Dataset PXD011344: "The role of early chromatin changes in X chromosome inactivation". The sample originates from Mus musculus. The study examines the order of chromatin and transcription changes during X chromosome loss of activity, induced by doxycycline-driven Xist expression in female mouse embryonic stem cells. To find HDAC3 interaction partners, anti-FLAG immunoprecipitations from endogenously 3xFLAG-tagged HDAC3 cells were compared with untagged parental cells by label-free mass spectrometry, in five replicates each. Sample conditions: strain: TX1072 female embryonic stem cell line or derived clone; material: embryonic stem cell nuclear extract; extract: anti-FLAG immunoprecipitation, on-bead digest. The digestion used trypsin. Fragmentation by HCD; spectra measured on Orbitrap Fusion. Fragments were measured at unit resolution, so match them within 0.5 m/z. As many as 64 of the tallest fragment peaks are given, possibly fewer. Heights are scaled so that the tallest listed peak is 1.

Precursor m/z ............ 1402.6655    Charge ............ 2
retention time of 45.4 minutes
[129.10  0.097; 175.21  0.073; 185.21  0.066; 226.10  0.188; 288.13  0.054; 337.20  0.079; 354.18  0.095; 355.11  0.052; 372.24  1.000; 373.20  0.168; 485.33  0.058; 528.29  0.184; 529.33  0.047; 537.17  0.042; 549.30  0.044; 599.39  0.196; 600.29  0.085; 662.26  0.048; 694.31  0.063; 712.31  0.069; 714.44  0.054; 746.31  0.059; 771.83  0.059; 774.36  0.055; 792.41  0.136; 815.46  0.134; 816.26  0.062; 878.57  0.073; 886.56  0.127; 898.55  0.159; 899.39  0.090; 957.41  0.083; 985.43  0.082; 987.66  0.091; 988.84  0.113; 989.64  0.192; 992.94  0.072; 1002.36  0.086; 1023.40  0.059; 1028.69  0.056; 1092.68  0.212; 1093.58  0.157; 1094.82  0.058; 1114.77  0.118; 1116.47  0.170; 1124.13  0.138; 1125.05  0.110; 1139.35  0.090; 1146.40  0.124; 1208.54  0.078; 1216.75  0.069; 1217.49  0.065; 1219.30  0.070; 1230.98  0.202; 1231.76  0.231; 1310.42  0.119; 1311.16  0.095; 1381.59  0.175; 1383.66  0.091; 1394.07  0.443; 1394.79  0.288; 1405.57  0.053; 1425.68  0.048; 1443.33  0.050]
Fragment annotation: 372.24 is y(3) +PQK | 485.33 is y(4) +L | 599.39 is y(5) +N | 714.44 is y(6) +D | 815.46 is y(7) +T | 886.56 is y(8) +A | 987.66 is y(9) +T | 1116.47 is y(10) +E | 1139.35 is y(21)++ | 1310.42 is y(25)++ | 528.29 is b(6) | 712.31 is b(8) +PS | 898.55 is b(9) +W | 985.43 is b(10) +S | 129.10 is y(1)-H2O | 354.18 is y(3)-H2O | 226.10 is b(3)-NH3 | 694.31 is b(8)-H2O | 957.41 is a(10) | 1394.07 is p-H2O++ | 373.20 is y(3) isotope | 529.33 is b(6) isotope | 600.29 is y(5) isotope | 816.26 is y(7) isotope | 899.39 is b(9) isotope
Candidates, best first:
* GKGTPSPSWSQQCSGSLETATDNLPQK (99%)
Modified residues: none
Chemical formula: C117H186N34O44S
Calculated monoisotopic mass: 2803.3083 Da
Mass error: +2.9 ppm
Bond coverage: 13 of 26
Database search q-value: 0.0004
Protein: Protein Shroom3 (Shroom3, Q9QXN0)
Protein positions: 353-379
Measured neutral mass: 2803.316 Da
Order not shown by the fragments: G1-K2, G3-S6, P7-S8, Q11-L17, P25-K27